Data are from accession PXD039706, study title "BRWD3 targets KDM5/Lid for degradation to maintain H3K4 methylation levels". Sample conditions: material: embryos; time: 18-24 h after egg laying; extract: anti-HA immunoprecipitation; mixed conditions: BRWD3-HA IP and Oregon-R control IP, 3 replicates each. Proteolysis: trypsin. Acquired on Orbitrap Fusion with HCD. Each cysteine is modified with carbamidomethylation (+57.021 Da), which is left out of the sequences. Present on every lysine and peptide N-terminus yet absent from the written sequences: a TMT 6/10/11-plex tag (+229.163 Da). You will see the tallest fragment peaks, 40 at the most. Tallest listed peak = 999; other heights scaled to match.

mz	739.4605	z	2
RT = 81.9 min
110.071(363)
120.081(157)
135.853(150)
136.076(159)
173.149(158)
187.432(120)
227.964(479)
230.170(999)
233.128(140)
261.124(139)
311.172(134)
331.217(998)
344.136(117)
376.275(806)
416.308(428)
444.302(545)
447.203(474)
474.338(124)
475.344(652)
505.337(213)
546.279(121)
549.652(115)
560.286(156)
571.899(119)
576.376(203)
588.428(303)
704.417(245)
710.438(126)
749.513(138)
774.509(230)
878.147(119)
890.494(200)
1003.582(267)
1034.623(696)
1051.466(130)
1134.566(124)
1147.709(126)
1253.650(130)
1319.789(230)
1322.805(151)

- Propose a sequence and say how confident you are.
  TLPYWIVK [99%]

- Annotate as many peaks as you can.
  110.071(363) [none]
120.081(157) [none]
135.853(150) [none]
136.076(159) [imm(Y)]
173.149(158) [none]
187.432(120) [none]
227.964(479) [none]
230.170(999) [intact tag]
233.128(140) [PY-CO internal]
261.124(139) [PY internal]
311.172(134) [none]
331.217(998) [b1+]
344.136(117) [none]
376.275(806) [y1+]
416.308(428) [a2+]
444.302(545) [b2+]
447.203(474) [PYW internal]
474.338(124) [none]
475.344(652) [y2+]
505.337(213) [none]
546.279(121) [none]
549.652(115) [none]
560.286(156) [LPYW internal]
571.899(119) [none]
576.376(203) [none]
588.428(303) [y3+]
704.417(245) [b4+]
710.438(126) [none]
749.513(138) [none]
774.509(230) [y4+]
878.147(119) [none]
890.494(200) [b5+]
1003.582(267) [b6+]
1034.623(696) [y6+]
1051.466(130) [none]
1134.566(124) [none]
1147.709(126) [y7+]
1253.650(130) [none]
1319.789(230) [none]
1322.805(151) [none]

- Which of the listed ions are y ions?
  y1, y2, y3, y4, y6 and y7.

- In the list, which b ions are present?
  b1, b2, b4, b5 and b6.

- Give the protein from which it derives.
  Cathepsin F (CtsF, Q9VN93), residues 573 to 580 (other genes whose proteins hold it: 1).